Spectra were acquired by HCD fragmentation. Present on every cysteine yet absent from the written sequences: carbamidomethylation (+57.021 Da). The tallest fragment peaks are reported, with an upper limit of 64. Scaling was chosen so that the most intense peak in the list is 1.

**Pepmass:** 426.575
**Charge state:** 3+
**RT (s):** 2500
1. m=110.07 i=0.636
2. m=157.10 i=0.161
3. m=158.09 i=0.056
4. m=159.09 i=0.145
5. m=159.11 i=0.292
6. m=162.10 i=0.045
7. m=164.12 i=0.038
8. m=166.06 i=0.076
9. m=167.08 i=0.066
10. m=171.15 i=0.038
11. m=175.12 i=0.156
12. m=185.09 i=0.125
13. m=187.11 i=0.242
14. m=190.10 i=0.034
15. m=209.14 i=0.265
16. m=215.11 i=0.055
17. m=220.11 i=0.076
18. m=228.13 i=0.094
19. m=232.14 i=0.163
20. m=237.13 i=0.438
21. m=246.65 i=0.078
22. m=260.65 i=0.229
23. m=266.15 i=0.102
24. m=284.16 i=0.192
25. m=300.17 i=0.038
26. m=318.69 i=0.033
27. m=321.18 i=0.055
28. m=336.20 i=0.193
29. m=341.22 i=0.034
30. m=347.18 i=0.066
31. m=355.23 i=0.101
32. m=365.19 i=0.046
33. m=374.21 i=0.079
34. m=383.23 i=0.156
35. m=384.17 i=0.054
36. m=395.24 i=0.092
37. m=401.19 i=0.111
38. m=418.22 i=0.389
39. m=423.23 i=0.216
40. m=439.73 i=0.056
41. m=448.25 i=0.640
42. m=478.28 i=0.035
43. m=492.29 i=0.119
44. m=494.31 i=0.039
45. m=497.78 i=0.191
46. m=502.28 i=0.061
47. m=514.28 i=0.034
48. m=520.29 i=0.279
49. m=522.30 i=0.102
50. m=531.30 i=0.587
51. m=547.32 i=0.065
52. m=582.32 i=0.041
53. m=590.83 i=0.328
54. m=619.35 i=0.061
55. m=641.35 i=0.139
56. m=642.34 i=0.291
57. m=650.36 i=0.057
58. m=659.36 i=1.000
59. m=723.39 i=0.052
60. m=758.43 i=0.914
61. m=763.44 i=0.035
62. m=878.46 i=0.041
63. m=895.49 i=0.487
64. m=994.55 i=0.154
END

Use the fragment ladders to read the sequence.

The 3+ precursor ion, m/z 426.575, has neutral mass 1276.703 Da.

The y-ion series, read from the C-terminus, with a start of 19.018 (water plus a proton):
y1 175.12: +156.10 = R
y2 232.14: +57.02 = G
y3 418.22: +186.08 = W
y4 531.30: +113.08 = L/I
y5 659.36: +128.06 = Q
y6 758.43: +99.07 = V
y7 895.49: +137.06 = H
y8 994.55: +99.06 = V
From the last y ion to the whole peptide (MH+): 283.16 = a gap of unknown composition

Stepping through the b ions from the N-terminus, beginning from a proton (1.007):
b2 185.09: +184.08 = a mass that would fit P + S
b3 284.16: +99.07 = V
b4 383.23: +99.07 = V
b5 520.29: +137.06 = H
b6 619.35: +99.06 = V

From these steps alone: (184.08 Da)VVHVQLWGR. L stands for leucine or isoleucine, which have the same mass.

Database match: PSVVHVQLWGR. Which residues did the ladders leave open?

184.08: PS, 184.085 by calculation
Peptide mass: 1276.704 Da (calculated).

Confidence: 99%
Identified fragments: 110.07 -> immonium H, 157.10 -> a2, 158.09 -> y1-NH3, 159.09 -> immonium W, 159.11 -> internal SV-CO, 167.08 -> b2-H2O, 175.12 -> y1, 185.09 -> b2, 187.11 -> internal SV, 209.14 -> internal VH-CO, 215.11 -> y2-NH3, 228.13 -> internal VQ, 232.14 -> y2, 237.13 -> internal VH, 260.65 -> b5^2+, 266.15 -> b3-H2O, 284.16 -> b3, 300.17 -> internal LW, 336.20 -> internal VVH, 341.22 -> internal VQL, 355.23 -> a4, 374.21 -> b7^2+, 383.23 -> b4, 401.19 -> y3-NH3, 418.22 -> y3, 423.23 -> internal SVVH, 439.73 -> y7-NH3^2+, 448.25 -> y7^2+, 478.28 -> internal HVQL, 492.29 -> a5, 497.78 -> y8^2+, 502.28 -> b5-H2O, 514.28 -> y4-NH3, 520.29 -> b5, 531.30 -> y4, 547.32 -> y9^2+, 582.32 -> y10-NH3^2+, 590.83 -> y10^2+, 619.35 -> b6, 642.34 -> y5-NH3, 659.36 -> y5, 758.43 -> y6, 878.46 -> y7-NH3, 895.49 -> y7, 994.55 -> y8